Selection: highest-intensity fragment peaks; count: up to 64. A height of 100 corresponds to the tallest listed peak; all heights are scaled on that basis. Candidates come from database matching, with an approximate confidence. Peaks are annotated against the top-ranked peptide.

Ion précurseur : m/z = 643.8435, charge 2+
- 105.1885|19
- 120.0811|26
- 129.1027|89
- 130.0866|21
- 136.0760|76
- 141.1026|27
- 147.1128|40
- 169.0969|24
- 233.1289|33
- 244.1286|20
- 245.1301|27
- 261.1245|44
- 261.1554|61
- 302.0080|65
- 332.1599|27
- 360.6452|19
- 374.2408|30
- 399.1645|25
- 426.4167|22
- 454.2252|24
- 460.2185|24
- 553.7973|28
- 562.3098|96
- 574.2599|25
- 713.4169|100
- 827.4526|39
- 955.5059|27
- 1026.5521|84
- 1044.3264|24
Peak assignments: {"147.1128": "y_1 +K", "261.1554": "y_2 +N", "374.2408": "y_3 +L", "713.4169": "y_6 +PEL", "827.4526": "y_7 +N", "955.5059": "y_8 +Q", "1026.5521": "y_9 +A", "562.3098": "y_10 2+ +P", "261.1245": "b_2 +YP", "332.1599": "b_3 +A", "460.2185": "b_4 +Q", "574.2599": "b_5 +N", "129.1027": "y_1-H2O", "130.0866": "y_1-NH3", "244.1286": "y_2-NH3", "553.7973": "y_10-NH3 2+", "233.1289": "a_2", "141.1026": "internal-PA-CO", "169.0969": "internal-PA", "454.2252": "internal-NPEL", "136.0760": "immonium Y"}
Best match: YPAQNPELLNK (confidence 99%)
Mods: none | Monoisotopic mass: 1285.6667 Da | Intensity explained: 81% | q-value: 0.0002 | From protein: NAD(P) transhydrogenase, mitochondrial (NNT, Q13423) | Position in protein: 156-166 | Organism: Homo sapiens | Measured neutral mass: 1285.672 Da | Cleavage: one end was not made by the enzyme | Residues whose order the peaks leave open: P6-L8

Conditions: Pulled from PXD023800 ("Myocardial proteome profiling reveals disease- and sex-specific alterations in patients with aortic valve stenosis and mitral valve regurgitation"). Derived from Homo sapiens. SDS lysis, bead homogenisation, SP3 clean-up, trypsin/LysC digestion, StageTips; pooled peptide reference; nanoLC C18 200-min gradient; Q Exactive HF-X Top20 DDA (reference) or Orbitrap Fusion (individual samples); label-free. Experimental condition: run type: pooled QC; method: Q Exactive HF-X, label-free data-dependent acquisition, unfractionated. The digest was prepared with trypsin. Tandem mass spectra were obtained by HCD.